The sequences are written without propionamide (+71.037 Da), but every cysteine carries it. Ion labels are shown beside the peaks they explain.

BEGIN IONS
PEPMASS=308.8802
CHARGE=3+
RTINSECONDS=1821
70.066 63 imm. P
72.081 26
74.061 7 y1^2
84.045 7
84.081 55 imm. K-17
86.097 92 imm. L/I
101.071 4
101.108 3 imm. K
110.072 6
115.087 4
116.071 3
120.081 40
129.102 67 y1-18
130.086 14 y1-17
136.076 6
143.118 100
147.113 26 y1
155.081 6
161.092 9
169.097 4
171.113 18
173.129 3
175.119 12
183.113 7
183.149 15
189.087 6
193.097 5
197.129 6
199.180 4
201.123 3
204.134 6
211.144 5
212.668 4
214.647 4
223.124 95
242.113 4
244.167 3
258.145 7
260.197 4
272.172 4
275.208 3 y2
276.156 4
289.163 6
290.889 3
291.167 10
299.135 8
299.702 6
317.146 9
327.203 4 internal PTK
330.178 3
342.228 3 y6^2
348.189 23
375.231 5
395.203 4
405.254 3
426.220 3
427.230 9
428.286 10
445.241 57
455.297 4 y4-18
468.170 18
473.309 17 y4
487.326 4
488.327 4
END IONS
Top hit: IKPLPTKK, 0.95
Modified residues: none; Error: +2.1 ppm; Share of listed intensity explained: 37%; Source protein: Lysine-specific histone demethylase 1A (KDM1A, O60341); Species: Homo sapiens; Observed mass: 923.619 Da

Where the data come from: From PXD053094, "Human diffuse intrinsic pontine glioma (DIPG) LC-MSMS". This one is from Homo sapiens. Cleavage enzyme: trypsin. The instrument was Q Exactive HF, and the fragmentation method was HCD.